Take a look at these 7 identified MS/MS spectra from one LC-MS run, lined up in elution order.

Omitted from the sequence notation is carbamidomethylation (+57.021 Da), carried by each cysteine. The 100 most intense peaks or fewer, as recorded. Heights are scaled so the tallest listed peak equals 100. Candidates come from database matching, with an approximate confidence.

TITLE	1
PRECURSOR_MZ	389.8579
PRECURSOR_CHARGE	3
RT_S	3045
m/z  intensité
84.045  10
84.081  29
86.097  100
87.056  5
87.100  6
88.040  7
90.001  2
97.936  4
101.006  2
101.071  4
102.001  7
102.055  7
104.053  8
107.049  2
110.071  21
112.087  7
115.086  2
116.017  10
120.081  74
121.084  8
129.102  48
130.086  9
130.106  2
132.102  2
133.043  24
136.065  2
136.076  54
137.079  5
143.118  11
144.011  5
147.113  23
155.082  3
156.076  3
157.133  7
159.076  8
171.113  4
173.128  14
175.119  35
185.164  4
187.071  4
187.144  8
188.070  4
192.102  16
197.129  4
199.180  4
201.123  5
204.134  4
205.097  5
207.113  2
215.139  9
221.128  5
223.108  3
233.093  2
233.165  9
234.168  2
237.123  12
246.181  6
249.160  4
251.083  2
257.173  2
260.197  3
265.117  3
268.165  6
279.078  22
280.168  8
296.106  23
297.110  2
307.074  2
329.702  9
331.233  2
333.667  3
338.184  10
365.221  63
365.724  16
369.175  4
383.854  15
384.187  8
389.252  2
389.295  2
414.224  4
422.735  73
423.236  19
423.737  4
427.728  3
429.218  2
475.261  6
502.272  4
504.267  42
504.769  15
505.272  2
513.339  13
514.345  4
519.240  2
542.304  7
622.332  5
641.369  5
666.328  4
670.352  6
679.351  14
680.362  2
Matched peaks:
| m/z | ion |
|---|---|
| 86.097 | immonium L/I |
| 87.100 | immonium L/I isotope |
| 88.040 | immonium D |
| 112.087 | immonium R-17 |
| 133.043 | a1 |
| 136.076 | immonium Y |
| 137.079 | immonium Y isotope |
| 143.118 | internal AV-28 |
| 159.076 | internal DA-28 |
| 171.113 | internal AV |
| 175.119 | y1 |
| 187.071 | internal DA |
| 280.168 | y4^2 |
| 296.106 | a2 |
| 297.110 | a2 isotope |
| 329.702 | y5^2 |
| 365.221 | y6^2 |
| 365.724 | y6^2 isotope |
| 383.854 | parent-18^3 |
| 384.187 | parent-18^3 isotope |
| 414.224 | y7-17^2 |
| 422.735 | y7^2 |
| 423.236 | y7^2 isotope |
| 423.737 | y7^2 2nd isotope |
| 429.218 | y3-17 |
| 504.267 | y8^2 |
| 504.769 | y8^2 isotope |
| 505.272 | y8^2 2nd isotope |
| 542.304 | y4-17 |
| 641.369 | y5-17 |
Leading candidate: CYDAVIRDR - almost certain, 99%
PTMs: only the fixed ones
Chemical formula: C48H78N16O16S
Matched intensity: 52%
Protein's organism: Nematostella vectensis

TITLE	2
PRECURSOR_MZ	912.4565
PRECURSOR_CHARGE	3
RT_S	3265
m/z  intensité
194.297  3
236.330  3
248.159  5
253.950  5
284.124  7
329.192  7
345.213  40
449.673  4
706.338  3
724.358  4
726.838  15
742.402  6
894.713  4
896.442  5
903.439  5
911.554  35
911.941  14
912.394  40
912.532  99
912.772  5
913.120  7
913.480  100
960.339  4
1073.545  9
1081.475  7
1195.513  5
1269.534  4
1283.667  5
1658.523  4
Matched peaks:
| m/z | ion |
|---|---|
| 248.159 | y2 |
| 284.124 | internal PGE |
| 345.213 | y3 |
| 706.338 | b7-18 |
| 724.358 | b7 |
| 726.838 | b14^2 |
| 903.439 | y8 |
| 1073.545 | y10 |
| 1081.475 | b10 |
| 1195.513 | b12 |
| 1283.667 | y12 |
Leading candidate: KPGEPSQNQDGGKEPIGIENDSIPTK - highly likely, 90%
PTMs: none
Chemical formula: C115H187N33O44
Matched intensity: 23%
Protein's organism: Nematostella vectensis

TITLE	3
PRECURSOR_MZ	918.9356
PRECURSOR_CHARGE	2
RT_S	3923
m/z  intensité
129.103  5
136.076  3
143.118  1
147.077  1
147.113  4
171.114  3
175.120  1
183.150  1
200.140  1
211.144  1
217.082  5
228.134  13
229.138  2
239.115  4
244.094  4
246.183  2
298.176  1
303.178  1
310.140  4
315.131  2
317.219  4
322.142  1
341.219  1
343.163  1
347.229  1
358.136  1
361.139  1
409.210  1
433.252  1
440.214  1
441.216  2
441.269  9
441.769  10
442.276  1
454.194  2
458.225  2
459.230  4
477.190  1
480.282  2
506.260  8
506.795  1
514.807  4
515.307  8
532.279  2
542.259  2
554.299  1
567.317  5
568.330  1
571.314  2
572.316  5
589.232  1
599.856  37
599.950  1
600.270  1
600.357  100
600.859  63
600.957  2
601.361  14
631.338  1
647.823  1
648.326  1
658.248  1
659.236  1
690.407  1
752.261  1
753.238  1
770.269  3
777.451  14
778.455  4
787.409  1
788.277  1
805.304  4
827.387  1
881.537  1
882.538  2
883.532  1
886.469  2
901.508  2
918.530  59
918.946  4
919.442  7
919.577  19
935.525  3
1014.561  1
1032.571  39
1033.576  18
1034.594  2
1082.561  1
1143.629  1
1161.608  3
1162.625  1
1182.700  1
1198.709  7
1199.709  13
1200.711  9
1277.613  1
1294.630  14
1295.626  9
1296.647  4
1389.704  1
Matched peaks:
| m/z | ion |
|---|---|
| 129.103 | y1-18 |
| 136.076 | immonium Y |
| 147.113 | y1 |
| 217.082 | b2 |
| 246.183 | y2 |
| 298.176 | internal PIS |
| 317.219 | y3 |
| 322.142 | internal SYA |
| 358.136 | internal NNE |
| 361.139 | b4 |
| 480.282 | y4 |
| 532.279 | internal PISYA |
| 567.317 | y5 |
| 572.316 | y11-18^2 |
| 658.248 | b7-18 |
| 659.236 | b7-17 |
| 777.451 | y7 |
| 778.455 | y7 isotope |
| 788.277 | b8-17 |
| 805.304 | b8 |
| 935.525 | y9 |
| 1014.561 | y10-18 |
| 1032.571 | y10 |
| 1033.576 | y10 isotope |
| 1161.608 | y11 |
| 1389.704 | y13 |
Leading candidate: SEGSSNNEPGTPISYAVK - almost certain, 99%
PTMs: none
Chemical formula: C77H121N21O31
Matched intensity: 21%
Protein's organism: Nematostella vectensis

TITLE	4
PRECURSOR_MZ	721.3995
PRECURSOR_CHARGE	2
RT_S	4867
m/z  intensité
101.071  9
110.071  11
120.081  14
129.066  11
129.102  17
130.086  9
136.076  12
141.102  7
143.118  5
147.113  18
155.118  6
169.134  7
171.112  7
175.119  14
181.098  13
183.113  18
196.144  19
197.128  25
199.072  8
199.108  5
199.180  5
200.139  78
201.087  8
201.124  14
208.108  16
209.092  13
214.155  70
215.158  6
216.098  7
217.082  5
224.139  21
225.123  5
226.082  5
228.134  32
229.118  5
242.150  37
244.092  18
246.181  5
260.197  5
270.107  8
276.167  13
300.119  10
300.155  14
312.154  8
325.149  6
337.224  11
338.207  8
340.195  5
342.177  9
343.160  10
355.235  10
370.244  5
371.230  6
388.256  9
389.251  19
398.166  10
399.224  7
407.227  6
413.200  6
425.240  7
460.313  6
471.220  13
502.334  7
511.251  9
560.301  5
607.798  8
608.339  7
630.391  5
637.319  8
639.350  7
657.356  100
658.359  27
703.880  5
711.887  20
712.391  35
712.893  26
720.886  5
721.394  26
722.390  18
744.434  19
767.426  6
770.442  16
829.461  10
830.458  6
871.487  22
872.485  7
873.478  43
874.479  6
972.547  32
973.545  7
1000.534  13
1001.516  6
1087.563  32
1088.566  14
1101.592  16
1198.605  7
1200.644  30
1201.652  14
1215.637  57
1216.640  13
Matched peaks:
| m/z | ion |
|---|---|
| 101.071 | a1 |
| 129.102 | y1-18 |
| 130.086 | y1-17 |
| 147.113 | y1 |
| 214.155 | a2 |
| 215.158 | a2 isotope |
| 224.139 | b2-18 |
| 225.123 | b2-17 |
| 242.150 | b2 |
| 260.197 | y2 |
| 270.107 | internal PGD |
| 337.224 | b3-18 |
| 338.207 | b3-17 |
| 355.235 | b3 |
| 370.244 | y3-18 |
| 371.230 | y3-17 |
| 388.256 | y3 |
| 398.166 | internal PGDQ |
| 425.240 | b4-17 |
| 511.251 | internal PGDQL |
| 560.301 | y5 |
| 639.350 | y6-18 |
| 657.356 | y6 |
| 658.359 | y6 isotope |
| 712.391 | parent-18^2 |
| 712.893 | parent-18^2 isotope |
| 721.394 | parent^2 |
| 767.426 | b7-18 |
| 770.442 | y7 |
| 871.487 | y8 |
| 872.485 | y8 isotope |
| 1000.534 | y9 |
| 1087.563 | y10 |
| 1088.566 | y10 isotope |
| 1200.644 | y11 |
| 1201.652 | y11 isotope |
Leading candidate: QILSETLPGDQLK - almost certain, 99%
PTMs: none
Chemical formula: C63H108N16O22
Matched intensity: 44%
Protein's organism: Nematostella vectensis

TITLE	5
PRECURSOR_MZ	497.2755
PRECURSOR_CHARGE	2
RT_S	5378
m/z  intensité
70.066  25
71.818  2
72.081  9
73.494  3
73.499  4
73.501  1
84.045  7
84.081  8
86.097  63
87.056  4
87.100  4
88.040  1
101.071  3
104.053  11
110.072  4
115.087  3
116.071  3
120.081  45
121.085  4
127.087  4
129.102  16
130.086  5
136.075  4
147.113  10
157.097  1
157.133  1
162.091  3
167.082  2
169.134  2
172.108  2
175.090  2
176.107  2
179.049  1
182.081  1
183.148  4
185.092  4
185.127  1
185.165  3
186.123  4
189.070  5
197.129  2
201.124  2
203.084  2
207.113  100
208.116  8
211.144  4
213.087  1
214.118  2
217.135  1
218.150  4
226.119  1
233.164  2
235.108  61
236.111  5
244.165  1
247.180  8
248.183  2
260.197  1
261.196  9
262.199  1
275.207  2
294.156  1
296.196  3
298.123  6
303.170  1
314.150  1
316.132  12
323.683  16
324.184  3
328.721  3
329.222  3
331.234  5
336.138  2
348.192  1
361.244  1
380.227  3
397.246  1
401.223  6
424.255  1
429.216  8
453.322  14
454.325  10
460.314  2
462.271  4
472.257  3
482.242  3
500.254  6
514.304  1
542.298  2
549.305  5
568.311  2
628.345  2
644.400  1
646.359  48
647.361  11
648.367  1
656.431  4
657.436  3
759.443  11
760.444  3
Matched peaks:
| m/z | ion |
|---|---|
| 70.066 | immonium P |
| 84.081 | immonium K-17 |
| 86.097 | immonium L/I |
| 87.100 | immonium L/I isotope |
| 104.053 | immonium M |
| 120.081 | immonium F |
| 121.085 | immonium F isotope |
| 129.102 | y1-18 |
| 130.086 | y1-17 |
| 147.113 | y1 |
| 157.097 | internal PS-28 |
| 157.133 | internal LA-28 |
| 167.082 | internal PS-18 |
| 183.148 | internal LP-28 |
| 185.092 | internal PS |
| 185.127 | internal LA |
| 201.124 | y2-17 |
| 207.113 | a2 |
| 208.116 | a2 isotope |
| 211.144 | internal LP |
| 218.150 | y2 |
| 235.108 | b2 |
| 236.111 | b2 isotope |
| 298.123 | internal PSM-18 |
| 316.132 | internal PSM |
| 323.683 | y6^2 |
| 324.184 | y6^2 isotope |
| 331.234 | y3 |
| 348.192 | b3 |
| 380.227 | y7^2 |
| 429.216 | internal LPSM |
| 462.271 | y4 |
| 500.254 | internal PSMLA |
| 549.305 | y5 |
| 628.345 | y6-18 |
| 646.359 | y6 |
| 647.361 | y6 isotope |
| 648.367 | y6 2nd isotope |
| 759.443 | y7 |
| 760.444 | y7 isotope |
Leading candidate: SFLPSMLAK - almost certain, 99%
PTMs: none
Chemical formula: C46H76N10O12S
Matched intensity: 75%

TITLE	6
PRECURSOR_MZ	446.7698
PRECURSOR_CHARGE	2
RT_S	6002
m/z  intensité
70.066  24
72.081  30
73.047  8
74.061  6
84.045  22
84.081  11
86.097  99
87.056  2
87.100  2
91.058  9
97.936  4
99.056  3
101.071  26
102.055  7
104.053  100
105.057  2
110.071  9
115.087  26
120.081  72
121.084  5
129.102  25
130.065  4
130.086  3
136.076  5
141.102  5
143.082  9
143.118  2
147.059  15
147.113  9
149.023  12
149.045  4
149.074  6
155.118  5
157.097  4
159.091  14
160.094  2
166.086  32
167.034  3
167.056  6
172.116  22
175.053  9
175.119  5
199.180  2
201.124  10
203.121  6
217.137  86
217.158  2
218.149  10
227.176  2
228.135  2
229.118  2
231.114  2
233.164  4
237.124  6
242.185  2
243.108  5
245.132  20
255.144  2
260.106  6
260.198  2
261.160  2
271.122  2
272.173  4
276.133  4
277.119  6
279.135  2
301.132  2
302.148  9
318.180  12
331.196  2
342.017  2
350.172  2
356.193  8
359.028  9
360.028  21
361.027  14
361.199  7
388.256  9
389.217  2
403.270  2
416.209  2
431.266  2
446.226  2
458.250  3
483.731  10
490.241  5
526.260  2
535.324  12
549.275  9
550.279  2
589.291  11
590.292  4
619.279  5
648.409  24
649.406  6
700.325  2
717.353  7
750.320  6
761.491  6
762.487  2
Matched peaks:
| m/z | ion |
|---|---|
| 84.081 | immonium K-17 |
| 86.097 | immonium L/I |
| 87.100 | immonium L/I isotope |
| 104.053 | immonium M |
| 105.057 | immonium M isotope |
| 120.081 | immonium F |
| 121.084 | immonium F isotope |
| 129.102 | y1-18 |
| 130.086 | y1-17 |
| 147.113 | y1 |
| 199.180 | internal LL-28 |
| 201.124 | y2-17 |
| 217.137 | a2 |
| 218.149 | y2 |
| 227.176 | internal LL |
| 233.164 | internal LF-28 |
| 245.132 | b2 |
| 261.160 | internal LF |
| 318.180 | internal LFG |
| 388.256 | y4 |
| 389.217 | internal FGLA |
| 431.266 | internal LLFG |
| 535.324 | y5 |
| 648.409 | y6 |
| 761.491 | y7 |
Leading candidate: MLLFGLAK - almost certain, 99%
PTMs: none
Chemical formula: C43H73N9O9S
Matched intensity: 49%
Protein's organism: Nematostella vectensis

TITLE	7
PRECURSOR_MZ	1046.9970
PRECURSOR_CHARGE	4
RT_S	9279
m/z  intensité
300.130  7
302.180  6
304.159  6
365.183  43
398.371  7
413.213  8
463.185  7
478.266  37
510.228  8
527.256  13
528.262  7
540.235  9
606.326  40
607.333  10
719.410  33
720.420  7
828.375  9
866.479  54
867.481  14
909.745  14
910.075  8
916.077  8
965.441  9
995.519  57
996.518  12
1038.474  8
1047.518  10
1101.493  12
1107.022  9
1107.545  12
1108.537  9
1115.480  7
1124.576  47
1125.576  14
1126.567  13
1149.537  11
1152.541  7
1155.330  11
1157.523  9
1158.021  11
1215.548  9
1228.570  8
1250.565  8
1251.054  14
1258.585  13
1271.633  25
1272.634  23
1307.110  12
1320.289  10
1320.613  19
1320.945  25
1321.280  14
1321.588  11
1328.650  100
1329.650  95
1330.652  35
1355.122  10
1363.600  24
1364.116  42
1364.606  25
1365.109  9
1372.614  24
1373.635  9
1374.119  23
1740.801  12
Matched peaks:
| m/z | ion |
|---|---|
| 300.130 | internal GQN |
| 365.183 | y3 |
| 413.213 | b4 |
| 478.266 | y4 |
| 510.228 | b5-17 |
| 527.256 | b5 |
| 528.262 | b5 isotope |
| 606.326 | y5 |
| 607.333 | y5 isotope |
| 719.410 | y6 |
| 720.420 | y6 isotope |
| 866.479 | y7 |
| 867.481 | y7 isotope |
| 995.519 | y8 |
| 996.518 | y8 isotope |
| 1107.545 | y9-17 |
| 1228.570 | b21^2 |
| 1271.633 | y10 |
| 1272.634 | y10 isotope |
| 1328.650 | y11 |
| 1329.650 | y11 isotope |
| 1330.652 | y11 2nd isotope |
| 1363.600 | b25-18^2 |
| 1372.614 | b25^2 |
| 1740.801 | b15 |
Leading candidate: NLGQNPTDEEIREMIKEVDEDGSGSIGFEEFLQLMSK - highly likely, 90%
PTMs: none
Chemical formula: C178H282N46O66S2
Matched intensity: 58%
Protein's organism: Nematostella vectensis

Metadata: The sample was obtained from Nematostella vectensis. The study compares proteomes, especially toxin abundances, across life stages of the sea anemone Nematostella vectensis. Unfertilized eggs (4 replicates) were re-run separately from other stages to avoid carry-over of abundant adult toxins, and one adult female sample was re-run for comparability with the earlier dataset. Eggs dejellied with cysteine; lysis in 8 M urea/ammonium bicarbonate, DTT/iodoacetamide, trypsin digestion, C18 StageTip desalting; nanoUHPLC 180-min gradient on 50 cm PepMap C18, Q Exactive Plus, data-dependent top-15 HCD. The digest was prepared with trypsin. Fragmentation: HCD.